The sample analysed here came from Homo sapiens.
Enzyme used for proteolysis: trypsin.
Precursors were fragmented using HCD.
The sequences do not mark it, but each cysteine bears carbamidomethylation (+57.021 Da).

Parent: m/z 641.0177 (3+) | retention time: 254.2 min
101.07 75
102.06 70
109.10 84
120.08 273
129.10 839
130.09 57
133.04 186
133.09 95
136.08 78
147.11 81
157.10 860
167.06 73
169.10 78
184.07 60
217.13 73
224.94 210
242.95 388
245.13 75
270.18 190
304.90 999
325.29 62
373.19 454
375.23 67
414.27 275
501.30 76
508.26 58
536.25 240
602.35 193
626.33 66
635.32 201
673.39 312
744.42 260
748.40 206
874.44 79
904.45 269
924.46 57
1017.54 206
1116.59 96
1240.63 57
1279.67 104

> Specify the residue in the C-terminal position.
Lysine, written K.

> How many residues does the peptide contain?
Residues: 17.

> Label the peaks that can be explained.
147.11 is y(1), 414.27 is y(4), 501.30 is y(5), 602.35 is y(6), 673.39 is y(7), 744.42 is y(8), 904.45 is y(9), 1017.54 is y(10), 1279.67 is y(12), 157.10 is b(1), 270.18 is b(2), 130.09 is y(1)-NH3, 129.10 is a(1), 169.10 is int. PA, 217.13 is int. PF-CO, 245.13 is int. PF, 373.19 is int. PFQ, 536.25 is int. PFQY, 635.32 is int. PFQYV, 748.40 is int. PFQYVL, 101.07 is imm. Q, 120.08 is imm. F, 133.04 is imm. C(cam), 136.08 is imm. Y

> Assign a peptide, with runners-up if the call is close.
(+43.01)-ILPFQYVLCAATSPAVK - 0.99

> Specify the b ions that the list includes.
b1 and b2.

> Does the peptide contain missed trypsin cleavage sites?
The peptide contains none.